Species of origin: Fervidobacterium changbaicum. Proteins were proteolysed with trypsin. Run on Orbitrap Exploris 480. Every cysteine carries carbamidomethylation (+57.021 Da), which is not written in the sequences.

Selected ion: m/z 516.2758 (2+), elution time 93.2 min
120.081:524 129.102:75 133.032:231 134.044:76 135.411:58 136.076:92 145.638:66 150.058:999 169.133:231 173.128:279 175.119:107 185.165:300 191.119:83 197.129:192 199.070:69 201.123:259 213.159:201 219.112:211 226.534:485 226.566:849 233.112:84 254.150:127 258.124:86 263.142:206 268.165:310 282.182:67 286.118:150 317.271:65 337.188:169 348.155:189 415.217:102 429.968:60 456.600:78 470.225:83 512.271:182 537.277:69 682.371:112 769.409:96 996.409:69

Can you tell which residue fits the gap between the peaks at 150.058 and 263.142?
Measured gap 113.084 versus residue mass 113.084: a match to leucine or isoleucine (L/I).

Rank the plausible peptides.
{"VLSDPVASLM": "firm"}

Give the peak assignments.
y1 (150.058), a2 (185.165), b2 (213.159), y2 (263.142), int. PVA (268.165), b3-18 (282.182), b4 (415.217), b5 (512.271), b7 (682.371), b8 (769.409)

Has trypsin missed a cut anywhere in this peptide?
No missed sites.

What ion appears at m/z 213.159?
That's b2 at m/z 213.159, in other words the first 2 residues (VL), charge 1+.

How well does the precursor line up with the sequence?
Using the theoretical m/z of 516.2757, one obtains an error of +0.2 ppm.

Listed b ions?
b2, b4, b5, b7 and b8.